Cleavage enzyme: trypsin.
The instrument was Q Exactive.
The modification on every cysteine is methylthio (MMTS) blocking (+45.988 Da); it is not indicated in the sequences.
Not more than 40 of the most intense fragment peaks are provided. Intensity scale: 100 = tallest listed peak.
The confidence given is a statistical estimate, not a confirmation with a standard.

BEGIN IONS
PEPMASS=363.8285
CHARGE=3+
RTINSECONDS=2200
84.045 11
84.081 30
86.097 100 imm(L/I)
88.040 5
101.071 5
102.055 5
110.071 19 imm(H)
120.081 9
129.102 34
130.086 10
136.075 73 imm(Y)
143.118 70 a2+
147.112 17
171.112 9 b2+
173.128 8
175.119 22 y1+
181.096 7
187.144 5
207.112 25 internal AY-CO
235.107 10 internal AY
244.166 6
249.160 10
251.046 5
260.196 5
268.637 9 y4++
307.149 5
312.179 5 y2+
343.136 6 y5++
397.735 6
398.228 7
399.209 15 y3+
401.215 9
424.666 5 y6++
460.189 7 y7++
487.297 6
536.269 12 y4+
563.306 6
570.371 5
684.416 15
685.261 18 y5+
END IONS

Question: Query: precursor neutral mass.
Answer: By the relation M = (m/z − 1.00728) × 3, M is 1088.464 Da.

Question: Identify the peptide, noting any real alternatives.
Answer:
1. GIAYCHSHR (secure, 99%)

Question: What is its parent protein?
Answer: Cyclin-dependent kinase 1 (CDC28, P00546), residues 123 to 131.